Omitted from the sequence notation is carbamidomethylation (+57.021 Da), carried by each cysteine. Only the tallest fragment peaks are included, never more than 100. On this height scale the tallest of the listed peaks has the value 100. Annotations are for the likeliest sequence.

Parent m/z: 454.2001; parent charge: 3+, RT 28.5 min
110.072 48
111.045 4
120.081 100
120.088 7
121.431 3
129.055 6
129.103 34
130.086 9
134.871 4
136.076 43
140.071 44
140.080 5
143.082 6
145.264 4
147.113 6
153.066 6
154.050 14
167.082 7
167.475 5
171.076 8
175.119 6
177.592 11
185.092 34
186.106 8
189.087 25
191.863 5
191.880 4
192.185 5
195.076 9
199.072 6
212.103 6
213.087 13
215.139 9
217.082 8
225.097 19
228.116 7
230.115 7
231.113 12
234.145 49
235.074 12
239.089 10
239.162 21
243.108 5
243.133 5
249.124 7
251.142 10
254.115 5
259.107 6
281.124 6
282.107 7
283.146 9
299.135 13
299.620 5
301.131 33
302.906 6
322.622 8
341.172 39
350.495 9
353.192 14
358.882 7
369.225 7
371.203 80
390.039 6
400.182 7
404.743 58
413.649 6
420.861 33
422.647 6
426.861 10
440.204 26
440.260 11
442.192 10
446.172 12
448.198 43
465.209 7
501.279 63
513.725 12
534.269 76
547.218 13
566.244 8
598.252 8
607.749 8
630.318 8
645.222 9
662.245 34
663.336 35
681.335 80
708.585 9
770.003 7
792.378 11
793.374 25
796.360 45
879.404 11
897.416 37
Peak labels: 147.113 [y1] | 234.145 [y2] | 371.203 [y3] | 186.106 [y3^2] | 534.269 [y4] | 681.335 [y5] | 341.172 [y5^2] | 796.360 [y6] | 897.416 [y7] | 566.244 [y9^2] | 230.115 [b2] | 607.749 [b10^2] | 129.103 [y1-H2O] | 130.086 [y1-NH3] | 353.192 [y3-H2O] | 177.592 [y3-NH3^2] | 663.336 [y5-H2O] | 879.404 [y7-H2O] | 440.204 [y7-H2O^2] | 513.725 [y8-H2O^2] | 212.103 [b2-H2O] | 213.087 [b2-NH3] | 299.135 [b3-H2O] | 400.182 [b4-CH4SO] | 446.172 [b4-H2O] | 547.218 [b5-H2O] | 662.245 [b6-H2O] | 448.198 [parent-H2O^3] | 171.076 [internal-TS-H2O] | 189.087 [internal-TS] | 199.072 [internal-TD-H2O] | 217.082 [internal-TD] | 225.097 [internal-HS] | 235.074 [internal-SM[Oxidation]] | 301.131 [internal-YH] | 110.072 [imm. H] | 120.081 [imm. F] | 136.076 [imm. Y]
Plausible peptides:
* QTSM[Oxidation]TDFYHSK - 0.99
PTMs: oxidation on M4
Molecular formula: C58H85N15O21S
Monoisotopic mass: 1359.5765 Da
Intensity explained: 63%
Protein: Cyclin-dependent kinase inhibitor 1 (CDKN1A, P38936)
Position in protein: 144-154
Protein's organism: Homo sapiens
Measured neutral mass: 1359.578 Da

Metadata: Taxon: Homo sapiens. Protease: trypsin. Fragmentation was carried out by HCD.